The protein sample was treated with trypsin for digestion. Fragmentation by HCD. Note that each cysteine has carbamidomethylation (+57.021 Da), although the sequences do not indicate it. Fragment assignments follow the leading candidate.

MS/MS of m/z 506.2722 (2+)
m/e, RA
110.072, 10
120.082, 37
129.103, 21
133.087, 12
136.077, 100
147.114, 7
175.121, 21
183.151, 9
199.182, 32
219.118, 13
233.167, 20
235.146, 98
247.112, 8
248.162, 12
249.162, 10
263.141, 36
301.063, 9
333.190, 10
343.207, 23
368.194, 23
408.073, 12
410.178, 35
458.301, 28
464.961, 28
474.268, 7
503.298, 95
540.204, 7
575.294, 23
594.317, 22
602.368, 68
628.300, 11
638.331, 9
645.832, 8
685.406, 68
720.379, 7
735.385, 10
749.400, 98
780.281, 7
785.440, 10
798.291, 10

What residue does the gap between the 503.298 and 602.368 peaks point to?
The spacing comes out at 99.070. That corresponds to valine (V), residue mass 99.068.

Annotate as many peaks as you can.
{"175.121": "y1", "333.190": "y3", "503.298": "y5", "602.368": "y6", "749.400": "y7", "263.141": "b2", "410.178": "b3", "685.406": "y7-CH4SO", "235.146": "a2", "219.118": "VM[+15.9949]-CO internal", "247.112": "VM[+15.9949] internal", "136.077": "immonium Y"}

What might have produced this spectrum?
YVM[+15.9949]VGLASR (confidence 99%)

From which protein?
Activating molecule in BECN1-regulated autophagy protein 1 (AMBRA1, Q9C0C7), residues 955 to 963.

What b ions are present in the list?
b2 and b3.

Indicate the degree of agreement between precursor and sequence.
The m/z calculates to 506.2682, so the error is +7.8 ppm.